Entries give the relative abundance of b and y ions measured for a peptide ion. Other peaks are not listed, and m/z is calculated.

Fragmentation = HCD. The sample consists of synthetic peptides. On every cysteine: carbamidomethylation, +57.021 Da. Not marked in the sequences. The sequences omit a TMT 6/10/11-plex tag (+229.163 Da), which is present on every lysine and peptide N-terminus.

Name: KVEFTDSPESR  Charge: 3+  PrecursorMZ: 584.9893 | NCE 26
x = 175.119, intensity = 7, ion = y1
x = 262.151, intensity = 65, ion = y2
x = 294.218, intensity = 4, ion = b1++
x = 343.752, intensity = 6, ion = b2++
x = 408.273, intensity = 21, ion = b3++
x = 481.807, intensity = 6, ion = b4++
x = 488.246, intensity = 2, ion = y4
x = 532.331, intensity = 5, ion = b5++
x = 575.278, intensity = 50, ion = y5
x = 589.845, intensity = 100, ion = b6++
x = 633.361, intensity = 18, ion = b7++
x = 681.887, intensity = 2, ion = b8++
x = 746.408, intensity = 80, ion = b9++
x = 789.924, intensity = 8, ion = b10++
x = 791.353, intensity = 5, ion = y7
x = 938.421, intensity = 8, ion = y8
x = 1067.464, intensity = 2, ion = y9
x = 1166.532, intensity = 2, ion = y10
x = 1265.714, intensity = 1, ion = b7

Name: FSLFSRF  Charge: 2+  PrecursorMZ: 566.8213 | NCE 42
x = 166.086, intensity = 12, ion = y1
x = 322.187, intensity = 4, ion = y2
x = 377.239, intensity = 30, ion = b1
x = 409.219, intensity = 13, ion = y3
x = 464.271, intensity = 80, ion = b2
x = 484.282, intensity = 20, ion = b6++
x = 556.288, intensity = 7, ion = y4
x = 577.355, intensity = 100, ion = b3
x = 669.372, intensity = 5, ion = y5
x = 724.423, intensity = 42, ion = b4
x = 756.404, intensity = 28, ion = y6
x = 811.455, intensity = 20, ion = b5

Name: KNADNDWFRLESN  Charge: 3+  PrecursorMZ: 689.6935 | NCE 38
x = 133.061, intensity = 13, ion = y1
x = 220.093, intensity = 9, ion = y2
x = 294.218, intensity = 10, ion = b1++
x = 351.239, intensity = 14, ion = b2++
x = 386.758, intensity = 7, ion = b3++
x = 444.271, intensity = 66, ion = b4++
x = 501.293, intensity = 9, ion = b5++
x = 558.806, intensity = 100, ion = b6++
x = 587.428, intensity = 4, ion = b1
x = 618.321, intensity = 3, ion = y5
x = 651.846, intensity = 22, ion = b7++
x = 701.471, intensity = 2, ion = b2
x = 725.380, intensity = 12, ion = b8++
x = 765.389, intensity = 5, ion = y6
x = 887.535, intensity = 2, ion = b4
x = 951.468, intensity = 18, ion = y7
x = 1066.495, intensity = 3, ion = y8
x = 1116.605, intensity = 2, ion = b6
x = 1180.538, intensity = 8, ion = y9
x = 1295.565, intensity = 2, ion = y10
x = 1366.602, intensity = 2, ion = y11
x = 1480.645, intensity = 1, ion = y12

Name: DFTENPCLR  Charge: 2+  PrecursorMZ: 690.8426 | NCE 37
x = 175.119, intensity = 63, ion = y1
x = 288.203, intensity = 13, ion = y2
x = 345.197, intensity = 70, ion = b1
x = 448.234, intensity = 2, ion = y3
x = 492.266, intensity = 23, ion = b2
x = 545.286, intensity = 38, ion = y4
x = 593.313, intensity = 31, ion = b3
x = 659.329, intensity = 44, ion = y5
x = 722.356, intensity = 68, ion = b4
x = 788.372, intensity = 14, ion = y6
x = 836.399, intensity = 100, ion = b5
x = 889.420, intensity = 20, ion = y7
x = 933.452, intensity = 4, ion = b6
x = 1036.488, intensity = 64, ion = y8
x = 1093.482, intensity = 12, ion = b7

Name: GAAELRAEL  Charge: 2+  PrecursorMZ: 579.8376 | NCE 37
x = 132.102, intensity = 7, ion = y1
x = 261.145, intensity = 2, ion = y2
x = 287.192, intensity = 12, ion = b1
x = 332.182, intensity = 2, ion = y3
x = 358.229, intensity = 14, ion = b2
x = 414.250, intensity = 35, ion = b6++
x = 429.266, intensity = 26, ion = b3
x = 449.769, intensity = 4, ion = b7++
x = 488.283, intensity = 19, ion = y4
x = 514.290, intensity = 31, ion = b8++
x = 558.308, intensity = 100, ion = b4
x = 601.367, intensity = 55, ion = y5
x = 671.393, intensity = 19, ion = b5
x = 730.409, intensity = 5, ion = y6
x = 801.446, intensity = 4, ion = y7
x = 872.484, intensity = 6, ion = y8

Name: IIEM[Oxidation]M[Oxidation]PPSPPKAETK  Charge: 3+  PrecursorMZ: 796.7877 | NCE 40
x = 343.254, intensity = 65, ion = b1
x = 376.276, intensity = 23, ion = y1
x = 456.338, intensity = 40, ion = b2
x = 477.323, intensity = 18, ion = y2
x = 517.834, intensity = 3, ion = y5++
x = 566.361, intensity = 17, ion = y6++
x = 585.381, intensity = 58, ion = b3
x = 606.366, intensity = 14, ion = y3
x = 614.887, intensity = 100, ion = y7++
x = 658.403, intensity = 10, ion = y8++
x = 677.403, intensity = 23, ion = y4
x = 706.929, intensity = 16, ion = y9++
x = 732.416, intensity = 21, ion = b4
x = 755.456, intensity = 51, ion = y10++
x = 879.452, intensity = 5, ion = b5
x = 1034.661, intensity = 7, ion = y5
x = 1131.714, intensity = 26, ion = y6
x = 1228.767, intensity = 38, ion = y7
x = 1315.799, intensity = 9, ion = y8
x = 1412.851, intensity = 8, ion = y9
x = 1509.904, intensity = 7, ion = y10

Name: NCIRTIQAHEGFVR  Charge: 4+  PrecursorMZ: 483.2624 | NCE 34
x = 175.119, intensity = 33, ion = y1
x = 211.132, intensity = 1, ion = y3++
x = 274.187, intensity = 7, ion = y2
x = 304.164, intensity = 2, ion = y5++
x = 344.213, intensity = 5, ion = b1
x = 372.693, intensity = 32, ion = y6++
x = 387.218, intensity = 7, ion = b4++
x = 408.212, intensity = 5, ion = y7++
x = 421.256, intensity = 9, ion = y3
x = 437.742, intensity = 10, ion = b5++
x = 441.910, intensity = 26, ion = b9+++
x = 478.277, intensity = 95, ion = y4
x = 484.924, intensity = 30, ion = b10+++
x = 494.284, intensity = 32, ion = b6++
x = 503.931, intensity = 19, ion = b11+++
x = 528.783, intensity = 1, ion = y9++
x = 552.954, intensity = 5, ion = b12+++
x = 558.313, intensity = 87, ion = b7++
x = 579.307, intensity = 5, ion = y10++
x = 585.977, intensity = 2, ion = b13+++
x = 593.832, intensity = 100, ion = b8++
x = 607.320, intensity = 71, ion = y5
x = 617.328, intensity = 3, ion = b3
x = 662.361, intensity = 10, ion = b9++
x = 744.379, intensity = 7, ion = y6
x = 755.393, intensity = 1, ion = b11++
x = 793.915, intensity = 1, ion = y13++
x = 815.416, intensity = 3, ion = y7

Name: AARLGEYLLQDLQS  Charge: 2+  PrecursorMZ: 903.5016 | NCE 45
x = 106.050, intensity = 26, ion = y1
x = 234.108, intensity = 13, ion = y2
x = 301.207, intensity = 49, ion = b1
x = 372.244, intensity = 34, ion = b2
x = 495.782, intensity = 100, ion = b7++
x = 528.346, intensity = 26, ion = b3
x = 552.324, intensity = 87, ion = b8++
x = 608.866, intensity = 40, ion = b9++
x = 672.896, intensity = 30, ion = b10++
x = 698.451, intensity = 9, ion = b5
x = 730.409, intensity = 68, ion = b11++
x = 827.494, intensity = 96, ion = b6
x = 990.557, intensity = 60, ion = b7
x = 1103.641, intensity = 40, ion = b8
x = 1216.725, intensity = 19, ion = b9
x = 1344.784, intensity = 6, ion = b10
x = 1459.811, intensity = 28, ion = b11

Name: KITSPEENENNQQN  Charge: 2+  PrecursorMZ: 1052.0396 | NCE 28
x = 133.061, intensity = 2, ion = y1
x = 389.178, intensity = 5, ion = y3
x = 503.221, intensity = 5, ion = y4
x = 587.428, intensity = 14, ion = b1
x = 617.264, intensity = 4, ion = y5
x = 622.369, intensity = 2, ion = b7++
x = 679.390, intensity = 4, ion = b8++
x = 700.512, intensity = 13, ion = b2
x = 743.911, intensity = 9, ion = b9++
x = 746.306, intensity = 3, ion = y6
x = 800.933, intensity = 12, ion = b10++
x = 801.560, intensity = 12, ion = b3
x = 857.954, intensity = 27, ion = b11++
x = 860.349, intensity = 4, ion = y7
x = 888.592, intensity = 27, ion = b4
x = 921.984, intensity = 71, ion = b12++
x = 986.013, intensity = 100, ion = b13++
x = 989.392, intensity = 2, ion = y8
x = 1114.687, intensity = 10, ion = b6
x = 1215.487, intensity = 11, ion = y10
x = 1243.730, intensity = 11, ion = b7
x = 1302.519, intensity = 3, ion = y11
x = 1357.773, intensity = 5, ion = b8
x = 1486.815, intensity = 7, ion = b9
x = 1600.858, intensity = 4, ion = b10
x = 1714.901, intensity = 3, ion = b11
x = 1842.960, intensity = 2, ion = b12